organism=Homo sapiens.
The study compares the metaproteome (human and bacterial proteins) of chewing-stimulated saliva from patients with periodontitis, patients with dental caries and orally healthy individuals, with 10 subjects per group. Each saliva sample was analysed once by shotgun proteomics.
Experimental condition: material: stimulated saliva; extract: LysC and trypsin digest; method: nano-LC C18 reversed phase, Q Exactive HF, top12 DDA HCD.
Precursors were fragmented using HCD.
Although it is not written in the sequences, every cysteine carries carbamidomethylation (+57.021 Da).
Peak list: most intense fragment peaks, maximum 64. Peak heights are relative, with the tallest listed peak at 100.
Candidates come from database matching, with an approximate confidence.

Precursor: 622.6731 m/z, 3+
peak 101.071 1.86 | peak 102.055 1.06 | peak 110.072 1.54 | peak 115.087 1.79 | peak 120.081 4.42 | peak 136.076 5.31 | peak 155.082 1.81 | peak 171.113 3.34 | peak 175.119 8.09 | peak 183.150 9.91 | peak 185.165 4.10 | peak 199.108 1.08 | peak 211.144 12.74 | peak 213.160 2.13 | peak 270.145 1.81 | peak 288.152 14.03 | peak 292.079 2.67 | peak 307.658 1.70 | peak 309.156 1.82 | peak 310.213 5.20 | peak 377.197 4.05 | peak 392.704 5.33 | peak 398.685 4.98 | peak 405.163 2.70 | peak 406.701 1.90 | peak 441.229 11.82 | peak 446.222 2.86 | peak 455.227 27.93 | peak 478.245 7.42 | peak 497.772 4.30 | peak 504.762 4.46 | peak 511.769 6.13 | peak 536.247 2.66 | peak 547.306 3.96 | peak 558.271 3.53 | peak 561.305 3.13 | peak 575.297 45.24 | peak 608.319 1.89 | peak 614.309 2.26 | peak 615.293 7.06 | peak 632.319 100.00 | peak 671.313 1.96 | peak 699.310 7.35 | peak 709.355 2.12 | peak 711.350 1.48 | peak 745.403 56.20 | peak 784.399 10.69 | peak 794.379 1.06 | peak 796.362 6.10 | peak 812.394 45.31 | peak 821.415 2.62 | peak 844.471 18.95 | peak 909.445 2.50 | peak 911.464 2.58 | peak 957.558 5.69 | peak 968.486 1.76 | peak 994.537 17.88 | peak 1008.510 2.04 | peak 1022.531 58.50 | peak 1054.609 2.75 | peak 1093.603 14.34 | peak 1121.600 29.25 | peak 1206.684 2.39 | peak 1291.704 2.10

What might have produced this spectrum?
TYRDYLPLVLGPTAMR (0.99)

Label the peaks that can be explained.
632.319 [y6] | 1022.531 [b8] | 745.403 [y7] | 812.394 [b6] | 575.297 [y5] | 1121.600 [b9] | 455.227 [b7^2] | 844.471 [y8] | 994.537 [a8] | 1093.603 [a9] | 288.152 [y5^2] | 211.144 [int LP] | 784.399 [a6] | 183.150 [int LP-CO] | 175.119 [y1] | 478.245 [y4] | 699.310 [b5] | 615.293 [y6-NH3] | 511.769 [b8^2] | 957.558 [y9] | 136.076 [Imm-Y] | 310.213 [int PLV] | 185.165 [int LV-CO] | 377.197 [y3] | 558.271 [y5-NH3] | 171.113 [int LG] | 561.305 [b9^2] | 446.222 [b7-H2O^2] | 1054.609 [y10] | 536.247 [b4] | 909.445 [b7] | 614.309 [y6-H2O] | 213.160 [int LV] | 1291.704 [b11] | 671.313 [a5] | 406.701 [b6^2] | 270.145 [int PTA] | 155.082 [int GP] | 307.658 [y6-H2O^2] | 199.108 [int PT] | 794.379 [b6-H2O]

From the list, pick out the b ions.
b4, b5, b6, b7, b8, b9 and b11.

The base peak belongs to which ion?
At m/z 632.319 the ion is y6, which denotes the last 6 residues (GPTAMR), charge 1+.

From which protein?
Myeloperoxidase (MPO, P05164), residues 458 to 473.

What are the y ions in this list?
y1, y3, y4, y5, y6, y7, y8, y9 and y10.